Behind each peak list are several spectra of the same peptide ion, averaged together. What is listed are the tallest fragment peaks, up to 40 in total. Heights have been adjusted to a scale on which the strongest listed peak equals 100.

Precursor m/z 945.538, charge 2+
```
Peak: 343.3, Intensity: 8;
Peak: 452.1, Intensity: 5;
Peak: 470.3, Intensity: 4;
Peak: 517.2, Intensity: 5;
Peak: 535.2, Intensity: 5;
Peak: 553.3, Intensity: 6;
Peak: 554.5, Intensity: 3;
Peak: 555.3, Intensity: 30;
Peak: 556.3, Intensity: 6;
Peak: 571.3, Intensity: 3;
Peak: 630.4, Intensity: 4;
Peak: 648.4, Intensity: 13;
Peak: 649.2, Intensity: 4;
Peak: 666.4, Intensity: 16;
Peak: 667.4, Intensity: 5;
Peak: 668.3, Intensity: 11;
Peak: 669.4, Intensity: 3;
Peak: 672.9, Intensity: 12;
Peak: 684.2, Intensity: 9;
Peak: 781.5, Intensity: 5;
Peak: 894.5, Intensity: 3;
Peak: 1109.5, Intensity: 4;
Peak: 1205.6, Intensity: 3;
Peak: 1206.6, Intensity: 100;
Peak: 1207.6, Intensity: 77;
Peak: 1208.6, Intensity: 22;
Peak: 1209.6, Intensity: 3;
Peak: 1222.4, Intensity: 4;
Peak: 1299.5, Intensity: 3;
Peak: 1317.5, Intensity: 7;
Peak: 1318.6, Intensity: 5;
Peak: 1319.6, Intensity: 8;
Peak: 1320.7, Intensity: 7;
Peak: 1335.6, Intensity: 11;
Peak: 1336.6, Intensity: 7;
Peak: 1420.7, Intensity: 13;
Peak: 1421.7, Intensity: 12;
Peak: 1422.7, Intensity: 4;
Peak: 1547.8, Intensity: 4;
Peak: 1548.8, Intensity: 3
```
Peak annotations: y3+ +APR at 343.3, y5+ +PD at 555.3, y6+ +L at 668.3, y8+ +LL at 894.5, y11+ +PSQ at 1206.6, y12+ +I at 1319.6, y13+ +T at 1420.7, b5+ at 470.3, b6+ +T at 571.3, b7+ +I at 684.2, b13+ at 1335.6, b15+ +PD at 1547.8, b5-H2O+ at 452.1, b6-H2O+ at 553.3, b7-H2O+ at 666.4, b12-NH3+ at 1205.6, y5+ isotope at 556.3, b7-H2O+ isotope at 667.4, y6+ isotope at 669.4, y11+ isotope at 1207.6, y12+ isotope at 1320.7, b13+ isotope at 1336.6, y13+ isotope at 1421.7, b15+ isotope at 1548.8
Assignment: PGTTITIPSQLLLPDAPR [confident]
Mods: none
Monoisotopic mass: 1889.0622 Da
Share of listed intensity explained: 77%
Backbone bonds with an ion: 7 of 17
Residues the ladder does not order: P1-I5, P8-Q10, P14-D15, A16-R18

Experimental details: Material from Escherichia coli was analysed. Fragmentation technique: CID. Fragment m/z values are accurate only to about 0.5.